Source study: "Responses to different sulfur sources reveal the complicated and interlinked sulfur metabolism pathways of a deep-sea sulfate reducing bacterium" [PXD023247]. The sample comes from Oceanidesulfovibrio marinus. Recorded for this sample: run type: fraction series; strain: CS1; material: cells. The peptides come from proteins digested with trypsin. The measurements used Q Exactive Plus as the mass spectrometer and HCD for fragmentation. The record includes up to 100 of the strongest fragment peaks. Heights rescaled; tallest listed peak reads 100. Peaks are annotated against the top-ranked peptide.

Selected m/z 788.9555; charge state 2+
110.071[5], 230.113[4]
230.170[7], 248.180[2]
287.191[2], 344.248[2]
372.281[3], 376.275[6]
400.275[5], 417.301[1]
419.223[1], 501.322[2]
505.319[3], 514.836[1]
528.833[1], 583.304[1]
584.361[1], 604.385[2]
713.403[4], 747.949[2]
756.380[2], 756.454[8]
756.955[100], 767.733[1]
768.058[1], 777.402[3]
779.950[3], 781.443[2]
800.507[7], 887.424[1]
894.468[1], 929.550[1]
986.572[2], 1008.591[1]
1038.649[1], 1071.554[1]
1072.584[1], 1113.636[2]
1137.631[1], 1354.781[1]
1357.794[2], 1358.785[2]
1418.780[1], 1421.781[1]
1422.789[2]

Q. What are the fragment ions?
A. 230.170 (cleaved tag) | 287.191 (b_1) | 372.281 (a_2) | 376.275 (y_1) | 400.275 (b_2) | 501.322 (b_3) | 505.319 (y_2) | 584.361 (b_4-64) | 604.385 (y_3) | 713.403 (b_5-64) | 756.955 (p-64(2+)) | 777.402 (b_5) | 779.950 (p-18(2+)) | 800.507 (y_5) | 929.550 (y_6) | 1008.591 (b_8-64) | 1072.584 (b_8) | 1113.636 (y_8-64) | 1137.631 (b_9-64)

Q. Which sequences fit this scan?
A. [TMT6plex]-GITM[Oxidation]EPVVEK[TMT6plex]
Conf.: 0.99